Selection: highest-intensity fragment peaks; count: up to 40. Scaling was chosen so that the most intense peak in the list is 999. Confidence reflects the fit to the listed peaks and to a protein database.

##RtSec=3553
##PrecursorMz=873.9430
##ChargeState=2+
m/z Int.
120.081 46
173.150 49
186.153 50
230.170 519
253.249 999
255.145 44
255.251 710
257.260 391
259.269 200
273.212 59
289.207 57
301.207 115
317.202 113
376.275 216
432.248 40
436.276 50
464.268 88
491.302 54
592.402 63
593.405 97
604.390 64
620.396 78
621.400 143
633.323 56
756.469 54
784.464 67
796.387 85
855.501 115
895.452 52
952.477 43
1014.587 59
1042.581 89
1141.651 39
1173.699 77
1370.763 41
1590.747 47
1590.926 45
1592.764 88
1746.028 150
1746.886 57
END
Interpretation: [+229.1629]-AMSGGYVGQTFFPR
Est. probability: 90%
Mods: a TMT 6/10/11-plex tag on the N-terminus
Formula: C77[13C]4H120N19[15N]O21S
Precursor error: -2.7 ppm
Explained intensity: 21%
Backbone bonds with an ion: 6 of 13
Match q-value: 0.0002
Measured neutral mass: 1745.871 Da
Stretches of unproven order: S3-G5, Q9-R14
Annotated peaks: 230.170 is whole tag; 301.207 is b1; 796.387 is b6; 273.212 is a1; 1746.886 is parent; 633.323 is b5; 895.452 is b7; 120.081 is F immonium; 255.145 is y2-NH3; 952.477 is b8; 432.248 is b2

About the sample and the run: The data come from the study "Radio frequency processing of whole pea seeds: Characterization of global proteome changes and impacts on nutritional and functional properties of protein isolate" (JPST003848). The biological material was derived from Lathyrus oleraceus subsp. oleraceus. Yellow pea seeds were treated with radio frequency processing and the protein isolate was analysed by TMT-labelled global proteomics. Runs are fractions of two TMT plexes; the mixed conditions are labelled within each run. Recorded for this sample: material: seed protein isolate. Digestion enzyme: trypsin. MS instrument: Q Exactive.